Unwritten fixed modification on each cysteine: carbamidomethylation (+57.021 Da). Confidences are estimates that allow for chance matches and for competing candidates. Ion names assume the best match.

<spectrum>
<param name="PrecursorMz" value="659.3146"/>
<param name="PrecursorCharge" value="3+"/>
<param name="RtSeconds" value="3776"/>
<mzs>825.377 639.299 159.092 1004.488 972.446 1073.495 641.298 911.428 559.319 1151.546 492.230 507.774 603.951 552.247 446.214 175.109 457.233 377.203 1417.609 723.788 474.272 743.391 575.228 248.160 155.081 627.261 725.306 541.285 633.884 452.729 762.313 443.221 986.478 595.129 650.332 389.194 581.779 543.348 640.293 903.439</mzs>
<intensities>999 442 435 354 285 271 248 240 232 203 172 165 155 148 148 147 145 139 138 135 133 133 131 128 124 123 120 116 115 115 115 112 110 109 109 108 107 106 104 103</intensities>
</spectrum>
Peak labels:
b2 155.081
W immonium 159.092
y2 248.160
y3 377.203
b8-H2O++ 443.221
y4 492.230
b5 559.319
y5 639.299
y6 825.377
b8 903.439
y14++ 911.428
y7 972.446
b9-H2O 986.478
b9 1004.488
y8 1073.495
b10 1151.546
y11 1417.609
Leading candidate: GPYKLPSCTFWFDETK, probability 99%
Chemical formula: C93H130N20O26S
Calculated monoisotopic mass: 1974.9186 Da
Precursor mass error: +1.7 ppm
Intensity explained: 60%
Bond coverage: 9 of 15
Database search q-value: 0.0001
Observed mass: 1974.922 Da
Order taken from the database: G1-P2, Y3-L5, P6-C8, T15-K16

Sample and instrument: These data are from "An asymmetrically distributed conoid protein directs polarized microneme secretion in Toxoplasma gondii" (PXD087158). Species sampled: Toxoplasma gondii ME49. The sample: extract: streptavidin enrichment of biotinylated proteins, in-gel tryptic digest. The enzyme used for digestion was trypsin.